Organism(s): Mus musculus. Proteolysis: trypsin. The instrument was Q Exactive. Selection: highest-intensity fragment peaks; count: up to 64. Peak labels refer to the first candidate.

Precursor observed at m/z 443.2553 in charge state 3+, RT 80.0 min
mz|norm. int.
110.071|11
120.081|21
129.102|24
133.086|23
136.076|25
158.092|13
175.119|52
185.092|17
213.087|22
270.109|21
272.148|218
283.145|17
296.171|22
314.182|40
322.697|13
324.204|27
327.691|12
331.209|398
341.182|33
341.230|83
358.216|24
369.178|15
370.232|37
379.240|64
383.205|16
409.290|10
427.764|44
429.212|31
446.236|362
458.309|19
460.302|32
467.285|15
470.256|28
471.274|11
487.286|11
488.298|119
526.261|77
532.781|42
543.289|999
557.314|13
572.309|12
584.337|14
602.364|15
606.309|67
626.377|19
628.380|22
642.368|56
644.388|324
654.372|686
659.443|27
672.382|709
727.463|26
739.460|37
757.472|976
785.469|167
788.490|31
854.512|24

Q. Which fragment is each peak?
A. y1 175.119, y3 331.209, y4 446.236, y5 543.289, y5++ 272.148, b3 341.230, b4 488.298, b6 672.382, b7 785.469, y1-NH3 158.092, y3-NH3 314.182, y4-NH3 429.212, y5-NH3 526.261, b3-NH3 324.204, b4-NH3 471.274, b6-H2O 654.372, b6-H2O++ 327.691, a4 460.302, a6 644.388, a7 757.472, internal-PS 185.092, internal-PD 213.087, internal-PDG 270.109, internal-PDGV 369.178, immonium F 120.081

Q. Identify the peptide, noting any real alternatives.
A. ALRFPSLPDGVR (very high)

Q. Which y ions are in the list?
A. y1, y3, y4 and y5.

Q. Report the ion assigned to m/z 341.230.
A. Identity of m/z 341.230: b3 - the first 3 residues (ALR), charge 1+.

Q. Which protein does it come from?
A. Collagen alpha-2(XI) chain (Col11a2, Q64739), residues 37 to 48.

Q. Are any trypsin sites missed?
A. It contains 1, located after R3.